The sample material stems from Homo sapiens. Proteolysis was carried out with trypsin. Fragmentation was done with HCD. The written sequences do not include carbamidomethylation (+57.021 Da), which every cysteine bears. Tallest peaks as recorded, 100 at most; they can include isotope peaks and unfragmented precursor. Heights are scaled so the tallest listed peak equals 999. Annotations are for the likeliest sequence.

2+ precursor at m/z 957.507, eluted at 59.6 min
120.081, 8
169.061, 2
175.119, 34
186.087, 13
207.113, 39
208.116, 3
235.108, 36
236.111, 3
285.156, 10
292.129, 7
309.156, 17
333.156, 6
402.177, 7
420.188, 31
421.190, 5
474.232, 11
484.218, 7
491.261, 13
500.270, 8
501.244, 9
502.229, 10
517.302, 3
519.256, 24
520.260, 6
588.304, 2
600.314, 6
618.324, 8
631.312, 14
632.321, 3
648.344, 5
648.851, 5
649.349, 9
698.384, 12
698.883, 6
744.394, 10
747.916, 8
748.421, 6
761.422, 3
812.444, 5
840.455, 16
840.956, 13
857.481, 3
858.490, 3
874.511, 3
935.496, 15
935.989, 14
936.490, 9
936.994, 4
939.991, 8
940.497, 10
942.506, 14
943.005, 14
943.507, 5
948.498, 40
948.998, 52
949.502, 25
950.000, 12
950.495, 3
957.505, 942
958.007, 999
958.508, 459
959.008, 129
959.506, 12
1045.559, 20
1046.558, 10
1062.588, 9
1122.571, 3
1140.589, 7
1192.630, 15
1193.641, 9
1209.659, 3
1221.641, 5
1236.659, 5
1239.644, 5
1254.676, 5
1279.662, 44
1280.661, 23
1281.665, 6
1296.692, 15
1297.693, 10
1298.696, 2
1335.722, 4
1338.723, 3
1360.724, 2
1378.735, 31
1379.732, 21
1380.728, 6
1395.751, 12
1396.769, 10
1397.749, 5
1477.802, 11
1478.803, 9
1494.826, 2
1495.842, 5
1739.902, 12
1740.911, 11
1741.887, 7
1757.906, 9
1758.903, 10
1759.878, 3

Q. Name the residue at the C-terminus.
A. R, arginine.

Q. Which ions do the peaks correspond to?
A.
m/z 175.119: y1
m/z 517.302: y3
m/z 648.344: y4
m/z 761.422: y5
m/z 874.511: y6
m/z 1062.588: y8
m/z 1209.659: y9
m/z 1296.692: y10
m/z 648.851: y10^2
m/z 1395.751: y11
m/z 698.384: y11^2
m/z 1494.826: y12
m/z 747.916: y12^2
m/z 840.455: y14^2
m/z 235.108: b2
m/z 292.129: b3
m/z 420.188: b4
m/z 519.256: b5
m/z 618.324: b6
m/z 1739.902: b15
m/z 500.270: y3-17
m/z 631.312: y4-17
m/z 744.394: y5-17
m/z 857.481: y6-17
m/z 1045.559: y8-17
m/z 1192.630: y9-17
m/z 1279.662: y10-17
m/z 1378.735: y11-17
m/z 1477.802: y12-17
m/z 402.177: b4-18
m/z 501.244: b5-18
m/z 502.229: b5-17
m/z 600.314: b6-18
m/z 207.113: a2
m/z 491.261: a5
m/z 948.498: prec-18^2
m/z 948.998: prec-17^2
m/z 957.505: prec^2
m/z 186.087: int GQ
m/z 285.156: int GQV
m/z 333.156: int FGQ
m/z 474.232: int MWR
m/z 120.081: immonium F
m/z 208.116: a2 iso1
m/z 236.111: b2 iso1
m/z 421.190: b4 iso1
m/z 520.260: b5 iso1
m/z 632.321: y4-17 iso1
m/z 698.883: y11^2 iso1
m/z 748.421: y12^2 iso1
m/z 840.956: y14^2 iso1
m/z 858.490: y6-17 iso1
m/z 949.502: prec-17^2 iso1
m/z 950.000: prec-17^2 iso2
m/z 950.495: prec-17^2 iso3
m/z 958.007: prec^2 iso1
m/z 958.508: prec^2 iso2
m/z 959.008: prec^2 iso3
m/z 1046.558: y8-17 iso1
m/z 1193.641: y9-17 iso1
m/z 1280.661: y10-17 iso1
m/z 1281.665: y10-17 iso2
m/z 1297.693: y10 iso1
m/z 1298.696: y10 iso2
m/z 1379.732: y11-17 iso1
m/z 1380.728: y11-17 iso2
m/z 1478.803: y12-17 iso1
m/z 1740.911: b15 iso1

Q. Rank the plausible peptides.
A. SFGQVVSFSTLIMWRR
Match confidence: firm, 99%
Not ruled out: n/a

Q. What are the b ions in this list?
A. b2, b3, b4, b5, b6 and b15.

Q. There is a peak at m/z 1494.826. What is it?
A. m/z: 1494.826 | Ion: y12 | Description: the last 12 residues (VVSFSTLIMWRR), charge 1+

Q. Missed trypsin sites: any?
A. Missed after R15; count 1.